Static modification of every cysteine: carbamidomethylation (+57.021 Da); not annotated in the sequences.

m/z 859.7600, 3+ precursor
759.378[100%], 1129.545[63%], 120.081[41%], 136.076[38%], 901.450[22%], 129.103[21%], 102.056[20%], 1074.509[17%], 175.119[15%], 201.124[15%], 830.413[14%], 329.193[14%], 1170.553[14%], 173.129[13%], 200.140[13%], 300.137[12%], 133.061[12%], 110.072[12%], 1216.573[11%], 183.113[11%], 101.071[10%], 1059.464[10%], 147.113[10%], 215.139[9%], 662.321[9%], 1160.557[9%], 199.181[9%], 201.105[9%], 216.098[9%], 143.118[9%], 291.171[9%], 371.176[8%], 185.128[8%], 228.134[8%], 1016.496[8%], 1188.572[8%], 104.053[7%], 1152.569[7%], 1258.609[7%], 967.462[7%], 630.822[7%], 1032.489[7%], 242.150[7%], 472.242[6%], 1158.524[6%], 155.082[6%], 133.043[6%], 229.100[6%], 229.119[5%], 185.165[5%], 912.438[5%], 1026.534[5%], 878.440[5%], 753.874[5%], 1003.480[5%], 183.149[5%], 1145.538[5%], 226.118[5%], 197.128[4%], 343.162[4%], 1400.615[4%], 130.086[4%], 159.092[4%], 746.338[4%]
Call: ATEGILFCNLELSPMAAPGFEPGR (strong)
Chemical formula: C114H177N29O35S2
Precursor mass error: +6.9 ppm
Share of listed intensity explained: 57%
Protein match: Exosome complex component RRP45 (EXOSC9, Q6B7Z6)
Protein positions: 71-94
Protein's organism: Gallus gallus
Precursor neutral mass: 2576.258 Da
Annotation: 102.056: imm E, 104.053: imm M, 120.081: imm F, 133.043: imm C(cam), 155.082: b2-H2O, 173.129: int(LS-CO), 175.119: y1, 183.113: int(LS-H2O), 200.140: int(NL-CO), 201.105: int(PM-CO), 201.124: int(LS), 226.118: int(APG), 228.134: int(NL), 229.100: int(PM), 300.137: int(PMA), 329.193: y3, 371.176: int(PMAA), 472.242: b5, 662.321: y6, 759.378: y7, 830.413: y8, 901.450: y9, 1032.489: y10, 1129.545: y11, 1216.573: y12

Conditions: The sample was taken from Gallus gallus. The sample: material: mitotic chromosome scaffold; silac mix: SMC2 on versus SMC2 off. The sample was digested using trypsin. The measurements were made on LTQ Orbitrap Velos.